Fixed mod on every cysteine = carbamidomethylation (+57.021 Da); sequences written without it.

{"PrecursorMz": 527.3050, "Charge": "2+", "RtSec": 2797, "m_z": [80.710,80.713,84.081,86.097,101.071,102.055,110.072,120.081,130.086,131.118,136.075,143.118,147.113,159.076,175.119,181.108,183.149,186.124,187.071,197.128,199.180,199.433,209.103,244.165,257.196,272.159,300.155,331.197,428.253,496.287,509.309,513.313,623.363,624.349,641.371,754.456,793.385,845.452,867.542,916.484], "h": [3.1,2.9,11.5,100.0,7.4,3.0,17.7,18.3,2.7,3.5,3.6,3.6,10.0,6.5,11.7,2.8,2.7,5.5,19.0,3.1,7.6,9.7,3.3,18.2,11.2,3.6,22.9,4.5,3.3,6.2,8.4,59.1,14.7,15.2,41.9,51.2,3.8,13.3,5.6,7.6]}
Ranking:
1) DALIQPLQR	secure, 99%
Calculated mass: 1052.5978 Da
Error: -2.3 ppm
Share of listed intensity explained: 64%
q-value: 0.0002
Protein's organism: Schistosoma mansoni
Observed mass: 1052.595 Da
Stretches of unproven order: D1-A2, P6-Q8
What each peak is:
m/z 86.097: imm. L/I
m/z 101.071: imm. Q
m/z 159.076: a2
m/z 175.119: y1
m/z 187.071: b2
m/z 272.159: a3
m/z 300.155: b3
m/z 496.287: y4-NH3
m/z 513.313: y4
m/z 624.349: y5-NH3
m/z 641.371: y5
m/z 754.456: y6
m/z 867.542: y7

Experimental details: The specimen is from Schistosoma mansoni. The sample: material: esophageal fragment of adult worm; time: adult, 45 days after mouse infection. Enzyme used for proteolysis: trypsin. Analysis was carried out on Q Exactive HF.